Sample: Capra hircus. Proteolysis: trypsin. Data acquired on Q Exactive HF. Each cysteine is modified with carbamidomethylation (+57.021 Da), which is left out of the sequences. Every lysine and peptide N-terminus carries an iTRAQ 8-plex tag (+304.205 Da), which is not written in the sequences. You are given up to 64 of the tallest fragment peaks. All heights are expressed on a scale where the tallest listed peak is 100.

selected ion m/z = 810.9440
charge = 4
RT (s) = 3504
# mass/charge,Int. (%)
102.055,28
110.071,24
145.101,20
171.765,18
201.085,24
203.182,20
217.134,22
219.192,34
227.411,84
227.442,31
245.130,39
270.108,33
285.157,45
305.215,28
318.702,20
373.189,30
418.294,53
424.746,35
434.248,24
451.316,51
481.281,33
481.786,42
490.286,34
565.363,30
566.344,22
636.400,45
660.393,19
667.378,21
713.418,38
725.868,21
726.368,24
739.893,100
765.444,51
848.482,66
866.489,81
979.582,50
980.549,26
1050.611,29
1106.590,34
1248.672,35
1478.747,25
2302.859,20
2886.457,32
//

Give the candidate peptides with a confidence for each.
LFAETLAESLVQGVPFQQHQFDK
Confidence: 0.99

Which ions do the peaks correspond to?
102.055 E immonium
110.071 H immonium
201.085 internal-AE
217.134 internal-PF-28
245.130 internal-PF
285.157 internal-VQG
373.189 internal-PFQ
418.294 b1
451.316 y1
565.363 b2
566.344 y2
636.400 b3
713.418 y3
739.893 y9^2
765.444 b4
848.482 b5-18
866.489 b5
979.582 b6
1050.611 b7
1106.590 y6
1248.672 b9-18
1478.747 y9

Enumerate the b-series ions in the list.
b1, b2, b3, b4, b5, b6 and b7.